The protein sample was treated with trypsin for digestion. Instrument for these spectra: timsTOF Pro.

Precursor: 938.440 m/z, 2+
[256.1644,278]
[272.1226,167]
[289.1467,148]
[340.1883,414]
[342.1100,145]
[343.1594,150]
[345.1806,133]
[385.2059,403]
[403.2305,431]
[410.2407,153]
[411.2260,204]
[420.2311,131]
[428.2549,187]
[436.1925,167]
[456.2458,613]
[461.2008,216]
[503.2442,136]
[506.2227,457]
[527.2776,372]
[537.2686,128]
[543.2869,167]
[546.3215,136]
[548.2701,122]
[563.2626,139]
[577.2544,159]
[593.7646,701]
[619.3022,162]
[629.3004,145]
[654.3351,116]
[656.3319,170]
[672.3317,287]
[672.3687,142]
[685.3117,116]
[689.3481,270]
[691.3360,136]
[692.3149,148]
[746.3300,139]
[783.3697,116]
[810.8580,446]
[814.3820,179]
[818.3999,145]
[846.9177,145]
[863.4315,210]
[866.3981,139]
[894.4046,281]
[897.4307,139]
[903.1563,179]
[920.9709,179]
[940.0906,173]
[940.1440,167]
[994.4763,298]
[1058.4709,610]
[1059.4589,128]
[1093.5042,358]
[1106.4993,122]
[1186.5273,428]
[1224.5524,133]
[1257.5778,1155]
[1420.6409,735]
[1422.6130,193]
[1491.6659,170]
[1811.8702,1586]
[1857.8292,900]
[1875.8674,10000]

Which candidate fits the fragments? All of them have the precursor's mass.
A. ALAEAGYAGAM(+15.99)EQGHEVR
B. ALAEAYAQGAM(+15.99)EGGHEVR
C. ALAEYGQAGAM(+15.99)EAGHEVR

Choose B, ALAEAYAQGAM(+15.99)EGGHEVR. Counting the matched b and y ions gives 8 for A, 17 for B and 7 for C.

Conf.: almost certain
Ion assignments: 1875.8674 (p) | 1257.5778 (y12) | 1420.6409 (y13) | 593.7646 (y11++) | 456.2458 (b5) | 1058.4709 (y10) | 810.8580 (y15++) | 403.2305 (y3) | 1186.5273 (y11) | 385.2059 (b4) | 1093.5042 (b11) | 994.4763 (y10-CH4SO) | 672.3317 (b7-H2O) | 894.4046 (y17-NH3++) | 256.1644 (b3) | 1491.6659 (y14) | 272.1226 (int. AEA) | 619.3022 (b6) | 818.3999 (b8) | 746.3300 (y14++) | 654.3351 (y6) | 783.3697 (y7)